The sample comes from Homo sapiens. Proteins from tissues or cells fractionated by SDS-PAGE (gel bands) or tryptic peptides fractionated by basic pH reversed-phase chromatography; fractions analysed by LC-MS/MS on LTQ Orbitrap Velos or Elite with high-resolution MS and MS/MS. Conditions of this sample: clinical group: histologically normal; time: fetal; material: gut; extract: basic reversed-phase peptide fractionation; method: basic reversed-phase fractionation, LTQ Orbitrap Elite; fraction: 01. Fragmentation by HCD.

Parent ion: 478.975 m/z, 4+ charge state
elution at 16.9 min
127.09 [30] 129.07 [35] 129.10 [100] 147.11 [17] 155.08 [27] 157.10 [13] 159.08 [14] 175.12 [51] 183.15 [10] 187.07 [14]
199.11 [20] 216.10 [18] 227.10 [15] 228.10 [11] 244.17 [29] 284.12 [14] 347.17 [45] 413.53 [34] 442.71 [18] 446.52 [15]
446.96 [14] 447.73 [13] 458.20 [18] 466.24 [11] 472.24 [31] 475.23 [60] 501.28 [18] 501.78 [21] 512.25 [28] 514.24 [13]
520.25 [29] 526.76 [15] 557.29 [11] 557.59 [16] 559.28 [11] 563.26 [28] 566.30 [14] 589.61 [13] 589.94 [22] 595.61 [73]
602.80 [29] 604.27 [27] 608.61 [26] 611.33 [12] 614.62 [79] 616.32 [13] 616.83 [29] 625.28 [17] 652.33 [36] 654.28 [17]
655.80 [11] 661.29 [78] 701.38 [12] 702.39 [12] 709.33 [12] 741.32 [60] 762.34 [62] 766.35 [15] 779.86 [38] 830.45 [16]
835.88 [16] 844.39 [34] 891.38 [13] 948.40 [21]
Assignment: AGPQ[Deamidated]GPRGDKGETGEQGDR
Probability correct: 98%
PTMs: deamidation on Q4; Formula: C75H121N27O32; Explained intensity: 52%; Cleavages seen: 12 of 18; Organism: Homo sapiens; Measured neutral mass: 1911.871 Da
Assignments: 127.09 [int GP-CO] | 129.07 [b2] | 155.08 [int GP] | 159.08 [int TG] | 175.12 [y1] | 187.07 [int Q[Deamidated]G] | 199.11 [int PQ[Deamidated]-CO] | 227.10 [int PQ[Deamidated]] | 284.12 [int GPQ[Deamidated]] | 347.17 [y3] | 446.96 [y17++++] | 458.20 [y4-NH3] | 475.23 [y4] | 520.25 [y15+++] | 563.26 [y16+++] | 595.61 [y17+++] | 604.27 [y5] | 611.33 [int PRGDKG] | 614.62 [y18+++] | 661.29 [y6] | 762.34 [y7] | 779.86 [y15++] | 835.88 [y16-NH3++] | 844.39 [y16++] | 891.38 [y8] | 948.40 [y9]